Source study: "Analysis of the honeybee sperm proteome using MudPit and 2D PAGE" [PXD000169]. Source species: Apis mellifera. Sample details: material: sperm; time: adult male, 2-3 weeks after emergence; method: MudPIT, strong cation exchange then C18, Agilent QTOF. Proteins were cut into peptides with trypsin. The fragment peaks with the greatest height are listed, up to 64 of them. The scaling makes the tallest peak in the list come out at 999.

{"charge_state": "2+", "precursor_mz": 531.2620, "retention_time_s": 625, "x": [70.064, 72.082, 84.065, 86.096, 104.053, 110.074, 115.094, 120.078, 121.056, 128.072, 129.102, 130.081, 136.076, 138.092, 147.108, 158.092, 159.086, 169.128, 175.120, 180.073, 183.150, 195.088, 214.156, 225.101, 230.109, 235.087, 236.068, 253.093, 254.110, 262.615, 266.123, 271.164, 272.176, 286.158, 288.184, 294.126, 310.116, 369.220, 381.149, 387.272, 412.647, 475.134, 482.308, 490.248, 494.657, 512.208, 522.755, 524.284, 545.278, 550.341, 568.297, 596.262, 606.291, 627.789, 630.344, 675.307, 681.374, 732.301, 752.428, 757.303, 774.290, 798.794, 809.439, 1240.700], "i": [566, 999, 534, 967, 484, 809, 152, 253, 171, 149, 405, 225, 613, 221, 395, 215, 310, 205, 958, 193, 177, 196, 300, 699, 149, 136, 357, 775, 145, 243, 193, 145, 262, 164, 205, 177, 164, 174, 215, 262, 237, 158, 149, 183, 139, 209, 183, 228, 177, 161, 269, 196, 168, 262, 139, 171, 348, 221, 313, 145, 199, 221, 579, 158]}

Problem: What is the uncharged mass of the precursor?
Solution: 1060.509 Da, from (m/z − 1.00728) × 2.

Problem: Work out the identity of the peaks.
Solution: 72.08 immonium V, 86.10 immonium L/I, 104.05 immonium M, 110.07 immonium H, 136.08 immonium Y, 158.09 y1-NH3+, 175.12 y1+, 195.09 internal HG, 225.10 a2+, 235.09 b2-H2O+, 253.09 b2+, 266.12 internal HGA, 310.12 b3+, 381.15 b4+, 387.27 y3+, 512.21 b5+, 522.76 p-NH3++, 550.34 y4+, 681.37 y5+, 752.43 y6+, 809.44 y7+

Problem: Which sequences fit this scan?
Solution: DHGAMYVLR
Match confidence: 99%

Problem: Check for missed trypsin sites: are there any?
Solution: There are none.

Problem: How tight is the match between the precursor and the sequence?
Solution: Calculated m/z: 531.2635; error: -2.8 ppm.